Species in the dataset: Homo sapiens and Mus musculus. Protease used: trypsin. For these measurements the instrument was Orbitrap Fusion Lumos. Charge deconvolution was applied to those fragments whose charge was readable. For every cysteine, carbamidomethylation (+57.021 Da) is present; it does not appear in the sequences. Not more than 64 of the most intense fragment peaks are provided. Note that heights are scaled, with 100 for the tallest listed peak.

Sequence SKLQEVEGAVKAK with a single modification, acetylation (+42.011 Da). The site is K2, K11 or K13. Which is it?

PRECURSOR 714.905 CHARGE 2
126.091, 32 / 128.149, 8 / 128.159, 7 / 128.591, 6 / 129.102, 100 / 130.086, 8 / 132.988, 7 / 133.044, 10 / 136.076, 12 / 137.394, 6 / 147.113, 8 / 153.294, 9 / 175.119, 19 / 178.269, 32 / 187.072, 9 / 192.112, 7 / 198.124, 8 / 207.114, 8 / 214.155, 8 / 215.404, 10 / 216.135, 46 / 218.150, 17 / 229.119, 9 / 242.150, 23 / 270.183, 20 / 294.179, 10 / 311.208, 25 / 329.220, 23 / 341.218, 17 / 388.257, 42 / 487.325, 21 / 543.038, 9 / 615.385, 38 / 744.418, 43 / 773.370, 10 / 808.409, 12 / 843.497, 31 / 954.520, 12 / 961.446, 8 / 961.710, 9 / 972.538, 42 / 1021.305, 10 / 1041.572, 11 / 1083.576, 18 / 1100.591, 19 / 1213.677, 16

The peptide is SKLQEVEGAVK(+42.01)AK, with the modification on K11. K11, not K13, is consistent with y1+ at 147.113 and y2+ at 218.150. The signal assigned to b2+ at 216.135, y3+ at 388.257 and y7+ at 744.418 is compatible with K11 and not with K2.

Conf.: 90%
Ion assignments:
147.113 y1+
218.150 y2+
388.257 y3+
487.325 y4+
615.385 y6+
744.418 y7+
843.497 y8+
972.538 y9+
1100.591 y10+
1213.677 y11+
216.135 b2+
329.220 b3+
1041.572 b10+
129.102 y1-H2O+
130.086 y1-NH3+
954.520 y9-H2O+
1083.576 y10-NH3+
198.124 b2-H2O+
311.208 b3-H2O+
187.072 internal EG
214.155 internal LQ-CO
229.119 internal EV
242.150 internal LQ
270.183 internal VK(+42.01)
341.218 internal AVK(+42.01)
126.091 imm(K(ac)-NH3)